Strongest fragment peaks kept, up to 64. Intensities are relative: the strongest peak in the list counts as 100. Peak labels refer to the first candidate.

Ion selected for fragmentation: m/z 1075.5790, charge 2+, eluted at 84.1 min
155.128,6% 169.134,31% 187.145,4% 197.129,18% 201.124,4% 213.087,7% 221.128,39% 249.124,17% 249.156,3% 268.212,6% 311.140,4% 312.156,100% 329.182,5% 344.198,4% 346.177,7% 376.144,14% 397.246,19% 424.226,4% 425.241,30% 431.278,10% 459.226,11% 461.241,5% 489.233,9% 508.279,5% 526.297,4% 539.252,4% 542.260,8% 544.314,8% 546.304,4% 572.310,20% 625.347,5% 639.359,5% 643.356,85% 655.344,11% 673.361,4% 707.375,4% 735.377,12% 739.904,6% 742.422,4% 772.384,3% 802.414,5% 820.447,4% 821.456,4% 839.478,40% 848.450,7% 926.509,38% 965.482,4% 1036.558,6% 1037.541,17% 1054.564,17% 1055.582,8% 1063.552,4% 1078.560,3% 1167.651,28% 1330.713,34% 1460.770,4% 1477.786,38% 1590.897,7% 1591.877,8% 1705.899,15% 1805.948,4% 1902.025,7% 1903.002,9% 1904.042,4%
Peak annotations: 155.128 -> y1+, 268.212 -> y2+, 431.278 -> y3+, 546.304 -> y4+, 643.356 -> y5+, 742.422 -> y6+, 839.478 -> y7+, 926.509 -> y8+, 1054.564 -> y9+, 1167.651 -> y10+, 1330.713 -> y11+, 1477.786 -> y12+, 1705.899 -> y14+, 1902.025 -> y16+, 249.124 -> b2+, 346.177 -> b3+, 673.361 -> b6+, 625.347 -> y5-H2O+, 1036.558 -> y9-H2O+, 1037.541 -> y9-NH3+, 1460.770 -> y12-NH3+, 542.260 -> b5-H2O+, 655.344 -> b6-H2O+, 802.414 -> b7-H2O+, 965.482 -> b8-H2O+, 1078.560 -> b9-H2O+, 221.128 -> a2+, 169.134 -> int PV-CO, 197.129 -> int PV, 213.087 -> int PD, 311.140 -> int FY, 312.156 -> int PVD, 329.182 -> int LQS, 344.198 -> int FPV, 424.226 -> int IFY, 425.241 -> int PVDI, 459.226 -> int FPVD, 489.233 -> int PDYI, 539.252 -> int DIFY, 572.310 -> int PVDIF, 735.377 -> int PVDIFY
Possible identities:
- TFPVDIFYLQSPVPDYIK[Label:13C(6)15N(2)] (strong)
Modified residues: a heavy SILAC label on K18 | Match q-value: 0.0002 | Order not fixed by the main ion series: T1-F2, D5-I6

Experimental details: In terms of species, the sample is from Homo sapiens. SILAC HAP1 lysates (RIPA, 500 mM NaCl, sonication) pooled 1:1:1, acetone precipitated, trypsin digested; diGly antibody or TiO2 enrichment, SCX fractionation, StageTips; nanoLC C18 55 cm, DDA top15 HCD on Orbitrap. Sample conditions: strain: HAP1; material: cells; dose: 5 µM; time: 4 hours; extract: diGly (ubiquitin remnant) peptide enrichment. Proteins were digested with trypsin. The spectra come from Q Exactive Plus, and fragmentation was by HCD.